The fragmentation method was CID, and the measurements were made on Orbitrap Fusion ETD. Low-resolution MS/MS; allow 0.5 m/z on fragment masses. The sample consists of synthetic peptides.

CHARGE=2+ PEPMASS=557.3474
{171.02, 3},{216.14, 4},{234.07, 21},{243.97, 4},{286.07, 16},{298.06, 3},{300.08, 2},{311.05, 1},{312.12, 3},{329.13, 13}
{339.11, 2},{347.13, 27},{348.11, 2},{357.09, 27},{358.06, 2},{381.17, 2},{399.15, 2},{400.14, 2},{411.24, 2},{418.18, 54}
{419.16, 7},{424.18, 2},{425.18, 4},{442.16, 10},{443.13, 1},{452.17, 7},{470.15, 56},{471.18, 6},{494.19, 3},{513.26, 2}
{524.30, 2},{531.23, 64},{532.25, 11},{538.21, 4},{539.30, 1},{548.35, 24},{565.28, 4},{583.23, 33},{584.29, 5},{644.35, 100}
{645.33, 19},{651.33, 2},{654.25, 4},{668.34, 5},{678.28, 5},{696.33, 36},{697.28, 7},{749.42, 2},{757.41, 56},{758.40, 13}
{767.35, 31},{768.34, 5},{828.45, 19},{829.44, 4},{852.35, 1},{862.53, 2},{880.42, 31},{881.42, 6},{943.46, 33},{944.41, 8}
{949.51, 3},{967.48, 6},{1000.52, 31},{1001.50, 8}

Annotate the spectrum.
171.02: b2+, 234.07: y2+, 286.07: b3+, 329.13: a4+ or y3-H2O+, 339.11: b4-H2O+, 347.13: y3+, 357.09: b4+, 358.06: b4+ 13C, 418.18: y4+, 419.16: y4+ 13C, 442.16: a5+, 452.17: b5-H2O+, 470.15: b5+, 471.18: b5+ 13C, 513.26: y5-H2O+, 531.23: y5+, 532.25: y5+ 13C, 548.35: parent-H2O++, 565.28: b6-H2O+, 583.23: b6+, 584.29: b6+ 13C, 644.35: y6+, 645.33: y6+ 13C, 668.34: a7+, 678.28: b7-H2O+, 696.33: b7+, 697.28: b7+ 13C, 749.42: b8-H2O+, 757.41: y7+, 758.40: y7+ 13C, 767.35: b8+, 768.34: b8+ 13C, 828.45: y8+, 829.44: y8+ 13C, 880.42: b9+, 881.42: b9+ 13C, 943.46: y9+, 944.41: y9+ 13C, 949.51: b10-H2O+, 967.48: b10+, 1000.52: y10+, 1001.50: y10+ 13C

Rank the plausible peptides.
IGDALLLAISK, high

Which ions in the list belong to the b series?
b2, b3, b4, b5, b6, b7, b8, b9 and b10.